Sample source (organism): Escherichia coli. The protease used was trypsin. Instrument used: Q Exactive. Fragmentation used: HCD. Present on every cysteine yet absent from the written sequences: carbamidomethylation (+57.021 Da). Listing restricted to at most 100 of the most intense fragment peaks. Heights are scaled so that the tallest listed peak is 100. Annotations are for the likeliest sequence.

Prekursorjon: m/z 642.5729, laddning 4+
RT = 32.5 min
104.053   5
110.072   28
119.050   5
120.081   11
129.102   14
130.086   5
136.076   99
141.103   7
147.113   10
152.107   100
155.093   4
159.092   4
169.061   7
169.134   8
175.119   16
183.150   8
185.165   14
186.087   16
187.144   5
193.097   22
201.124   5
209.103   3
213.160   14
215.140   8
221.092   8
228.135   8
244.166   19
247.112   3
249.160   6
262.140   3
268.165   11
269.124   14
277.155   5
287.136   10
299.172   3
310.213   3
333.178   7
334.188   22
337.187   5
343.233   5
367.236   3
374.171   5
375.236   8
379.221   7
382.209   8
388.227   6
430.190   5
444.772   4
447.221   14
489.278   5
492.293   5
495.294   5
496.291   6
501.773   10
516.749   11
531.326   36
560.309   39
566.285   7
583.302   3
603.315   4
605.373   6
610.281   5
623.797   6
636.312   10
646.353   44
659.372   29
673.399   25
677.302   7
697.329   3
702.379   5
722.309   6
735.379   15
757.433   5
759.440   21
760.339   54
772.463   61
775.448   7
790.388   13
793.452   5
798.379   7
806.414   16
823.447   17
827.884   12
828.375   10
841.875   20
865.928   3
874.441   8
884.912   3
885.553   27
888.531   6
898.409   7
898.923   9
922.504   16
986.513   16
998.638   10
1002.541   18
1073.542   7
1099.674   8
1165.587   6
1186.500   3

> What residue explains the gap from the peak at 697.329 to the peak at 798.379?
They sit 101.050 apart, and that matches threonine (T) (residue mass 101.048).

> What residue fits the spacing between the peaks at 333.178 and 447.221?
Measured gap 114.043 versus residue mass 114.043: a match to asparagine (N).

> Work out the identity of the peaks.
y1 +K (147.113), y2 +D (262.140), y3 +A (333.178), y4 +N (447.221), y5 +L (560.309), y6 +V (659.372), y7 +I (772.463), b2 +HK[Crotonyl] (334.188), b5 +AEY (697.329), b6 +T (798.379), b8^2 +PH (516.749), b9^2 +V (566.285), b10^2 +D (623.797), b13^2 +TGD (760.339), b14^2 +Y (841.875), b15^2 +I (898.409), y1-H2O (129.102), y1-NH3 (130.086), y4-NH3 (430.190), LNA internal (299.172), H immonium (110.072), Y immonium (136.076)

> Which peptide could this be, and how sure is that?
HK[Crotonyl]AEYTPHVDTGDYIIVLNADK (prob. 99%)

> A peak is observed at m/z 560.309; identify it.
m/z 560.309 is due to y5, that is, the last 5 residues (LNADK), charge 1+.

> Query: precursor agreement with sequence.
Referenced to the computed m/z of 642.5749, the error is -3.1 ppm.